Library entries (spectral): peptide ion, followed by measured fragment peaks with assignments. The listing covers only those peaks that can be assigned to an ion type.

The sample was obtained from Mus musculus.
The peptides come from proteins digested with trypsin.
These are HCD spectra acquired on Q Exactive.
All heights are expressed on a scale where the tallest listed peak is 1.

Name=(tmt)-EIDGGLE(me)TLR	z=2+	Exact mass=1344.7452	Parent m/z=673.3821
|idx|m/z|intensity|annotation|
|:-:|:-:|:-:|:-:|
|1|102.056|0.055|immonium E|
|2|112.087|0.075|immonium R-NH3|
|3|157.108|0.064|y1-H2O|
|4|158.093|0.247|y1-NH3|
|5|175.119|0.949|y1|
|6|187.145|0.191|internal TL-CO|
|7|215.139|0.127|internal TL|
|8|230.078|0.040|internal DGG|
|9|230.171|0.915|cleaved tag|
|10|271.177|0.107|y2-NH3|
|11|288.203|0.112|y2|
|12|331.219|0.395|a1|
|13|343.161|0.051|internal IDGG|
|14|359.213|0.666|b1|
|15|372.225|0.076|y3-NH3|
|16|389.250|0.055|y3|
|17|444.303|0.104|a2|
|18|472.297|0.197|b2|
|19|587.325|0.764|b3|
|20|644.346|0.081|b4|
|21|664.377|0.049|parent-H2O++|
|22|701.368|0.494|b5|
|23|742.416|0.045|y7-NH3|
|24|759.437|1.000|y7|
|25|786.457|0.170|a6|
|26|814.452|0.570|b6|
|27|874.464|0.135|y8|
|28|957.511|0.215|b7|
|29|987.548|0.196|y9|
|30|1040.546|0.097|b8-H2O|
|31|1058.564|0.065|b8|
Probability correct: 90%

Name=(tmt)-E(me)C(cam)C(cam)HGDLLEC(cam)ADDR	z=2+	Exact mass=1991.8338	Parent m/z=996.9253
|idx|m/z|intensity|annotation|
|:-:|:-:|:-:|:-:|
|1|110.072|0.105|immonium H|
|2|112.087|0.088|immonium R-NH3|
|3|175.119|1.000|y1|
|4|230.170|0.766|cleaved tag|
|5|290.146|0.994|y2|
|6|345.234|0.128|a1|
|7|373.227|0.112|b1|
|8|533.260|0.124|b2|
|9|558.244|0.078|b7++|
|10|636.241|0.249|y5|
|11|665.294|0.132|a3|
|12|693.288|0.120|b3|
|13|991.454|0.270|y8|
|14|1002.396|0.328|b6|
|15|1163.500|0.095|y10|
|16|1357.606|0.083|b9|
Probability correct: 90%